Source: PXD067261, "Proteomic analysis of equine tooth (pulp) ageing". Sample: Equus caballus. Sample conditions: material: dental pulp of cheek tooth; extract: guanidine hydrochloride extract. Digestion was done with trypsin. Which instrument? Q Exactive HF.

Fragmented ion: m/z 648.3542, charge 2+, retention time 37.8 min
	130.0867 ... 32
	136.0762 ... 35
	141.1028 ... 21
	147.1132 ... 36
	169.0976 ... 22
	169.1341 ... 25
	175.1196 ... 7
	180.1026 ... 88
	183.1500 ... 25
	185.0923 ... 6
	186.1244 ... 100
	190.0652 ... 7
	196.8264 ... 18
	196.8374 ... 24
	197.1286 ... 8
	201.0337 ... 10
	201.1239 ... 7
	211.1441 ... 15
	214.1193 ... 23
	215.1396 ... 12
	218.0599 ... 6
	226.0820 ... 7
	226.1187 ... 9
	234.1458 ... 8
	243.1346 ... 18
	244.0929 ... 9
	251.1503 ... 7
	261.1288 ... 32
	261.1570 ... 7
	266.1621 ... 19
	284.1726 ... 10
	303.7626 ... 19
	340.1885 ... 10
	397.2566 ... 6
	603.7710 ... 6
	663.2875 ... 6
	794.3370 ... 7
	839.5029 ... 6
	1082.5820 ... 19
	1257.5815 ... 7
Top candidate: NVNESLLELHK
Match confidence: almost certain
Lower-ranked matches: none
Mass error: +4.4 ppm; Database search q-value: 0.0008
Fragment matches:
130.0867 y1-NH3
147.1132 y1
186.1244 a2
214.1193 b2
266.1621 y2-H2O
284.1726 y2
397.2566 y3
839.5029 y7
1082.5820 y9